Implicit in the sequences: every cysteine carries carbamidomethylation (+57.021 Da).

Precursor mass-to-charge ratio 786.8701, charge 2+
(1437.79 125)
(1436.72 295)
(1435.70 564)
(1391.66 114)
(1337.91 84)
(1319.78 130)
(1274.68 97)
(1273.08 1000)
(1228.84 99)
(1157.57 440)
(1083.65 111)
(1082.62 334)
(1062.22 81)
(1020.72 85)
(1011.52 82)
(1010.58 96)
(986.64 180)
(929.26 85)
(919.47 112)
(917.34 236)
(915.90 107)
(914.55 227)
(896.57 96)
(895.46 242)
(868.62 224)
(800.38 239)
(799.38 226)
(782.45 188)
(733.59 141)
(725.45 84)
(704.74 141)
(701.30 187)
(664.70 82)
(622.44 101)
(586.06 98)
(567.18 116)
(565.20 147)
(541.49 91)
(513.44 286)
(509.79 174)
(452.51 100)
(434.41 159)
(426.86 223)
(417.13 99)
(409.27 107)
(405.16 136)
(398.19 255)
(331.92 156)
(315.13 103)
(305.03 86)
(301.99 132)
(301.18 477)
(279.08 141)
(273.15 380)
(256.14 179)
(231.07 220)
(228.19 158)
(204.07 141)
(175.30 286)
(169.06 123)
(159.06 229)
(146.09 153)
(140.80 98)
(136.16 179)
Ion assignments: y1 +R at 175.30, y3 +TE at 405.16, y6 +TYI at 782.45, y7 +L at 895.46, y8 +D at 1010.58, y9 +F at 1157.57, y11 +YD at 1435.70, b2 +HY at 301.18, b3-H2O at 398.19, a2 at 273.15, imm Y at 136.16, y7 M+1 at 896.57, y11 M+1 at 1436.72
Peptide candidates:
#1 HYDFDLTYITER [99%]
Error: +0.0 ppm
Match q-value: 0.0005
Precursor neutral mass: 1571.726 Da
Order taken from the database: T7-I9, T10-E11

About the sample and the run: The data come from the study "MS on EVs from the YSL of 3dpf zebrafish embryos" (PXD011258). The sample material stems from Danio rerio. The sample was digested using trypsin. MS instrument: LTQ Orbitrap | fragmentation: HCD. MS2 resolution: low (0.5 m/z tolerance).